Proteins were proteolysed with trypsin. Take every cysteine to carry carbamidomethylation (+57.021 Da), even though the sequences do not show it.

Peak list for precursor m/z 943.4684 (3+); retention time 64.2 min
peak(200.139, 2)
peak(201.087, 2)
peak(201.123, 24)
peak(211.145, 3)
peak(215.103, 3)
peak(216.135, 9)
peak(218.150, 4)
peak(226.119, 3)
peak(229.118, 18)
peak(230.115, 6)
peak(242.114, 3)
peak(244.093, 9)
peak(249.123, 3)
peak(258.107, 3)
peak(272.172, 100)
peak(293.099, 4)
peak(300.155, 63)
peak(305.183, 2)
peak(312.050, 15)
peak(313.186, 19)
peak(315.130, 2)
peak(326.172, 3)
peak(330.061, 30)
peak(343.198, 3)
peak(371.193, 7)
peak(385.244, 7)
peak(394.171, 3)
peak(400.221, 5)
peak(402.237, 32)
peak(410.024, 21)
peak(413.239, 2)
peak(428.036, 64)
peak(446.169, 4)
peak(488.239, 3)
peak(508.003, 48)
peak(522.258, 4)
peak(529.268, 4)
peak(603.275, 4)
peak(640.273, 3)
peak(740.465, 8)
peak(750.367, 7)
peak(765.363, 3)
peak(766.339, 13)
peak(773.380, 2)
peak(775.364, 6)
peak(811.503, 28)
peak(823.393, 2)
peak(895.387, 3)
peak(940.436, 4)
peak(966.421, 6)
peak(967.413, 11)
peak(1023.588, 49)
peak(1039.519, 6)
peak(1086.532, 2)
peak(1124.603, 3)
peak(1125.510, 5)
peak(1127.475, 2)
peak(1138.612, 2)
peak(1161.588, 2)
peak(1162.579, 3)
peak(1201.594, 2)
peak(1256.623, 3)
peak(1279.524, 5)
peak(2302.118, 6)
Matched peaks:
y2-H2O 200.139
y2-NH3 201.123
y2 218.150
b3 300.155
y3 305.183
a4 385.244
y4 402.237
b4 413.239
y10 1124.603
y22-NH3^2+ 1256.623
Proposed sequence: ALDIAGDICIYTNHFHTIEELPSKA - very likely, 90%
PTMs: only the fixed ones
Formula: C126H194N32O40S
Bonds covered: 6 of 24
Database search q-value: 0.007
Residues whose order the peaks leave open: A1-D3, A5-F15, H16-L21, K24-A25